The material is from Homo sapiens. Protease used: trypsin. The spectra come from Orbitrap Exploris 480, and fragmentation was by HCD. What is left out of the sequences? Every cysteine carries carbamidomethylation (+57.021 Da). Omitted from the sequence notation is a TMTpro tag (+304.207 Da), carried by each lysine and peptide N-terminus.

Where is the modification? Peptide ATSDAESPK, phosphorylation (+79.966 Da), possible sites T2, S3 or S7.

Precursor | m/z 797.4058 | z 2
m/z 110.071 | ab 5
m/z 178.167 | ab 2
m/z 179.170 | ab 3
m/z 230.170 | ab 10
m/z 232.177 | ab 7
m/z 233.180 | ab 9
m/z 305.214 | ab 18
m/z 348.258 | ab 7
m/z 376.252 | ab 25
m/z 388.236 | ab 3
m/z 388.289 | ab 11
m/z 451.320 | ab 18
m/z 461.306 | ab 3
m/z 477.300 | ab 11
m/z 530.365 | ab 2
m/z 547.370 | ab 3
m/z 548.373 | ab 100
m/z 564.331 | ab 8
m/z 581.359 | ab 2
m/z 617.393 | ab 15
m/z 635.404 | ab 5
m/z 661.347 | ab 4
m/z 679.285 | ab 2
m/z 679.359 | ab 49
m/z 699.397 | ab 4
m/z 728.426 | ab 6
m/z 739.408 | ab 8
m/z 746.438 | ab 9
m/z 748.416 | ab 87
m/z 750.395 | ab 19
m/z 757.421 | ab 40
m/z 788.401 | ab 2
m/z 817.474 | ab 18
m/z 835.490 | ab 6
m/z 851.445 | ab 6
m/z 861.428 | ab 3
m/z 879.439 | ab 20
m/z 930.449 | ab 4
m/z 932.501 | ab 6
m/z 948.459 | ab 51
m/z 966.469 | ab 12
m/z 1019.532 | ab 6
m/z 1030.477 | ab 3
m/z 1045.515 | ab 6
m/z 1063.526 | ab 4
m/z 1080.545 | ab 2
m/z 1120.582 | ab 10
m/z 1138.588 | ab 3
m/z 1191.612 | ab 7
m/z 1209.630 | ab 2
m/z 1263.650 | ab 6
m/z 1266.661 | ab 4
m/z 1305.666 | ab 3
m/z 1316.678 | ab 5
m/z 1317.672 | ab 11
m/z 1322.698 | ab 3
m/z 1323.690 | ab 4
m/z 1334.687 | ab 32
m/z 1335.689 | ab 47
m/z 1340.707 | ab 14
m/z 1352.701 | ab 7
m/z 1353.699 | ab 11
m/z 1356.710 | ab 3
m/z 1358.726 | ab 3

The modification is assigned to S7: ATSDAES[Phospho]PK. Ion evidence (b4 at 679.359, b5 at 750.395 and b6 at 879.439) fits S7, not S3. With the modification on S7 there is a fit to b4 at 679.359, b5 at 750.395 and b6 at 879.439; with it on T2 there is not.

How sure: 0.99
Interpreted peaks: 451.320 y1 +K, 548.373 y2 +P, 1030.477 y6, 376.252 b1 +A, 477.300 b2 +T, 564.331 b3 +S, 679.359 b4 +D, 750.395 b5 +A, 879.439 b6 +E, 530.365 y2-H2O, 617.393 y3-H3PO4, 746.438 y4-H3PO4, 817.474 y5-H3PO4, 932.501 y6-H3PO4, 1019.532 y7-H3PO4, 1120.582 y8-H3PO4, 661.347 b4-H2O, 861.428 b6-H2O, 948.459 b7-H3PO4, 1045.515 b8-H3PO4, 348.258 a1, 851.445 a6, 748.416 parent-H3PO4++, 788.401 parent-H2O++, 305.214 intact tag